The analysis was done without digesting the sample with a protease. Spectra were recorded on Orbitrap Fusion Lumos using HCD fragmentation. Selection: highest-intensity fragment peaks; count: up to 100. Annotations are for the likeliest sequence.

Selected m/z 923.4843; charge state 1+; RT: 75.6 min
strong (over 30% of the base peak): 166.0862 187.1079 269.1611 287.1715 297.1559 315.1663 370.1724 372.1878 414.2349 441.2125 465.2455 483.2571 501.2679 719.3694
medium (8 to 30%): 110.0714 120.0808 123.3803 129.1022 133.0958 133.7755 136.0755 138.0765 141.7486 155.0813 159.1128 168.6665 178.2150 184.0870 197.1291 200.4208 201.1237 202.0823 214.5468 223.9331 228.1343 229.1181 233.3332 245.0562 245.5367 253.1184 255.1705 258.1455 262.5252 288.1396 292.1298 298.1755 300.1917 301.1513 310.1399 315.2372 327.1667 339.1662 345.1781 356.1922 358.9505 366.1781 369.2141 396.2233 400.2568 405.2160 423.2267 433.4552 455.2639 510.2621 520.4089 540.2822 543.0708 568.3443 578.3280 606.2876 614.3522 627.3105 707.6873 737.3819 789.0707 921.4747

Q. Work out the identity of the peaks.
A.
  166.0862 y1
  253.1184 y2
  310.1399 y3
  423.2267 y4
  737.3819 y8
  187.1079 b2
  300.1917 b3
  414.2349 b5
  501.2679 b6
  614.3522 b7
  292.1298 y3-H2O
  405.2160 y4-H2O
  606.2876 y7-H2O
  719.3694 y8-H2O
  396.2233 b5-H2O
  483.2571 b6-H2O
  159.1128 a2
  202.0823 GGS internal
  228.1343 IGG internal
  258.1455 GSL internal
  315.1663 IGGS internal
  345.1781 SLGS internal
  120.0808 imm(F)

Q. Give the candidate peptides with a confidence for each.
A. SVIGGSLGSF
Posterior probability: 0.99

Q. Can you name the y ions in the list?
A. y1, y2, y3, y4 and y8.

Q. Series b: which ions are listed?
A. b2, b3, b5, b6 and b7.